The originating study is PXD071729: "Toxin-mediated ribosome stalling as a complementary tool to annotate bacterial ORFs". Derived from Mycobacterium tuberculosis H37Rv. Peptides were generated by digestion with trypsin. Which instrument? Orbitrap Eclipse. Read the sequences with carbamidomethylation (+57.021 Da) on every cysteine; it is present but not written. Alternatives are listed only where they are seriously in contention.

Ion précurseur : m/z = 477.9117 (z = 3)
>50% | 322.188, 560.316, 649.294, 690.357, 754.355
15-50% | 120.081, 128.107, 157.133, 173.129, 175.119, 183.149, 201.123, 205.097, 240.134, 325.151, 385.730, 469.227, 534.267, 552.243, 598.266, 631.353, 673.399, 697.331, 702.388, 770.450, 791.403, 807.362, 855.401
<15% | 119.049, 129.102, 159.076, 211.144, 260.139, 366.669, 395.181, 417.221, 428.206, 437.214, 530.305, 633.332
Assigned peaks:
- y1+, 175.12
- y3+, 417.22
- y4+, 530.31
- y5+, 631.35
- y6+, 702.39
Hits: {"GQSSADAIATLQNR": 0.90}
PTMs: none | Calculated mass: 1430.7114 Da | Mass error: +1.3 ppm | Explained intensity: 8% | Cleavages seen: 5 of 13 | From protein: Serine/threonine-protein kinase PknB (pknB, P9WI81) | Protein's organism: Mycobacterium tuberculosis | Stretches of unproven order: G1-I8, Q12-N13
Probable second peptide in the scan: FGTPDDFR, charge 2, m/z 477.72; its peaks: b2+ 205.10, y2+ 322.19, y3+ 437.21, y4+ 552.24, y5+ 649.29, y7+ 807.36